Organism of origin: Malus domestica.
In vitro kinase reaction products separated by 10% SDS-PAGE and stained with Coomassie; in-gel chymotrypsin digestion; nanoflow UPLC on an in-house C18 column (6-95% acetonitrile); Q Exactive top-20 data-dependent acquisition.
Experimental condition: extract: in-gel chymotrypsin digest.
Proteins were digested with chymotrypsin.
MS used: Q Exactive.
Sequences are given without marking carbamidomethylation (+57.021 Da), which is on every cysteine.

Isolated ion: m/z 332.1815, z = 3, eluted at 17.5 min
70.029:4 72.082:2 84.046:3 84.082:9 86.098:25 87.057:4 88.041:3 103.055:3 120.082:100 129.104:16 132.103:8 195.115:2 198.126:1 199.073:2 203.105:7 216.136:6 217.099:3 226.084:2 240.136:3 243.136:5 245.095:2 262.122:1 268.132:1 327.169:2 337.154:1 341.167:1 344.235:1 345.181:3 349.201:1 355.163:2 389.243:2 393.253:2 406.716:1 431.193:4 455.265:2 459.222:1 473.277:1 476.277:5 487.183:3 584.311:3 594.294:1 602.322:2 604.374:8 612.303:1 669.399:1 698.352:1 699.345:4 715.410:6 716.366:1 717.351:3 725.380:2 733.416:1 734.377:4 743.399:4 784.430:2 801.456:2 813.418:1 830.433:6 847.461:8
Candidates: {"FNEKSKEL": "secure, 99%"}
Modifications: none
Chemical formula: C44H71N11O15
Share of listed intensity explained: 68%
Backbone bonds with an ion: 6 of 7
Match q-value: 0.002
Protein match: Keratin, type I cytoskeletal 10 (KRT10, P13645)
Position in protein: 340-347
What each peak is: 84.046 imm(E-18) | 84.082 imm(K-17) | 86.098 imm(L/I) | 87.057 imm(N) | 120.082 imm(F) | 132.103 y1 | 198.126 int. KS-18 | 216.136 int. KS | 243.136 y2-18 | 245.095 b2-17 | 262.122 b2 | 327.169 int. EKS-18 | 344.235 int. KSK | 345.181 int. EKS | 389.243 y3 | 459.222 int. NEKS | 473.277 int. EKSK | 476.277 y4 | 604.374 y5 | 715.410 y6-18 | 733.416 y6 | 830.433 y7-17 | 847.461 y7